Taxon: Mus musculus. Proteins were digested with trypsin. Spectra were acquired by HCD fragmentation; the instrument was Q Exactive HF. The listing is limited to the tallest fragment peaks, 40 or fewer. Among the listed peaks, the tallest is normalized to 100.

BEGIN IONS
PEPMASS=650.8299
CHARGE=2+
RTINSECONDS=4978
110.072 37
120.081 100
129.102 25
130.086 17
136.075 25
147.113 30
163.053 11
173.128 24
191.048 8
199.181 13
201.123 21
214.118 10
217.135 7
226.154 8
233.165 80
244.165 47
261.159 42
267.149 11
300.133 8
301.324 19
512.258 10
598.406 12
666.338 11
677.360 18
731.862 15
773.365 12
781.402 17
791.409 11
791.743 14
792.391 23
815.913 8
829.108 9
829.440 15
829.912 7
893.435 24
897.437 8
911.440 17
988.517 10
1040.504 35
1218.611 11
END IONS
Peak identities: 147.113 [y1], 244.165 [y2], 677.360 [y6], 792.391 [y7], 893.435 [y8], 1040.504 [y9], 261.159 [b2], 129.102 [y1-H2O], 130.086 [y1-NH3], 226.154 [y2-H2O], 233.165 [a2], 214.118 [NV internal], 120.081 [imm(F)], 136.075 [imm(Y)]
Top candidate: LFFTDYGNVPK
Conf.: confident
PTMs: none
Monoisotopic mass: 1299.6499 Da
Cleavages seen: 6 of 10
Species: Mus musculus
Observed mass: 1299.645 Da